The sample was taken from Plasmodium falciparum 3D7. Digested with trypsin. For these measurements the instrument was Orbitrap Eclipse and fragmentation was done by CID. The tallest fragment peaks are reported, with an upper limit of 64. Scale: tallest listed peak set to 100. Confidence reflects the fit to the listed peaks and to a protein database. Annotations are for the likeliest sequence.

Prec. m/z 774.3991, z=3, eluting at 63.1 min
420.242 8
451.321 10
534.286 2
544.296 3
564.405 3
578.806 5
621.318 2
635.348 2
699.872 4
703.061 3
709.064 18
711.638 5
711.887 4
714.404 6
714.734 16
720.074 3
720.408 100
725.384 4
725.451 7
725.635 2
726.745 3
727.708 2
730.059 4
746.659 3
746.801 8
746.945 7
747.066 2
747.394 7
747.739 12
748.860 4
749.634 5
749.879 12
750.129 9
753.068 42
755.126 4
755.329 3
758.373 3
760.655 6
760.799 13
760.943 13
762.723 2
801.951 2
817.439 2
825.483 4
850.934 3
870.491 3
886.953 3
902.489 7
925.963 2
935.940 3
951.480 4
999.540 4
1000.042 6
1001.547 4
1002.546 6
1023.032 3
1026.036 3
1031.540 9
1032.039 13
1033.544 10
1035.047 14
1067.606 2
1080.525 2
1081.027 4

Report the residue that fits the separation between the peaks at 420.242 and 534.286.
It works out to 114.044, which fits asparagine (N) (residue mass 114.043).

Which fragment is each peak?
451.321 [y1 +K[+304.2071]] | 564.405 [y2 +I] | 825.483 [y4 +NM[+15.9949]] | 1067.606 [y6 +LE] | 850.934 [y11^2] | 951.480 [y13^2 +NS] | 420.242 [b1 +[+304.2071]-D] | 534.286 [b2 +N] | 621.318 [b3 +S] | 817.439 [b5 +PV] | 544.296 [b7^2 +NR] | 748.860 [b10^2 +S[+79.9663]LE] | 935.940 [b13^2 +NM[+15.9949]I] | 801.951 [y11-98^2] | 902.489 [y13-98^2] | 578.806 [b8-98^2] | 635.348 [b9-98^2] | 699.872 [b10-98^2] | 886.953 [b13-98^2] | 753.068 [parent-64^3]

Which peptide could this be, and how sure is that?
[+304.2071]-DNSPVNRS[+79.9663]LENM[+15.9949]IK[+304.2071] (prob. 0.99)